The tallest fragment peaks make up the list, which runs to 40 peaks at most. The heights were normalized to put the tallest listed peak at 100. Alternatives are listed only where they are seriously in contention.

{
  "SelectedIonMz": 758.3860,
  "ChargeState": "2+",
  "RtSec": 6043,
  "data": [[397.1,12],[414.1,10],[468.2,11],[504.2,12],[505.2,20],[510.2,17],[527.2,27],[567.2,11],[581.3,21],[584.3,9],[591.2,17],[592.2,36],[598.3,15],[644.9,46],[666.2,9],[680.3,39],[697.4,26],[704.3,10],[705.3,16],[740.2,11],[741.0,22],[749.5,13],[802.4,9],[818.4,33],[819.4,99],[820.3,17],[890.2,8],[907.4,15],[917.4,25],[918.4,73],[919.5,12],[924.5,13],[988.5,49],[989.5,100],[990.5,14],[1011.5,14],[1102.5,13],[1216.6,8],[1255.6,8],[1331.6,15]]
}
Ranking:
1. AIDNLAVNLSN[+0.9840]ENK | 70%
2. AIDNLAVNLSNEN[+0.9840]K | 25%
Annotated peaks under the best match: b4-NH3 at 397.1; b4 at 414.1; y4 at 505.2; b5-NH3 at 510.2; b5 at 527.2; b6-NH3 at 581.3; y5 at 592.2; b6 at 598.3; b7-NH3 at 680.3; b7 at 697.4; y6 at 705.3; prec-H2O^2 at 749.5; y7-NH3 at 802.4; y7 at 819.4; y7+i at 820.3; b9-NH3 at 907.4; y8 at 918.4; y8+i at 919.5; b9 at 924.5; y9 at 989.5; y9+i at 990.5; b10 at 1011.5; y10 at 1102.5; y11 at 1216.6; b12 at 1255.6; y12 at 1331.6

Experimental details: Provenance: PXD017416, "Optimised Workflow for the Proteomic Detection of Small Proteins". Recorded for this sample: organism: Bacillus subtilis; strain: 168 trp+; material: cells; extract: Arg-C digest; method: LTQ Orbitrap Elite, CID. Peptide fragmentation: CID. Fragment m/z values are accurate only to about 0.5.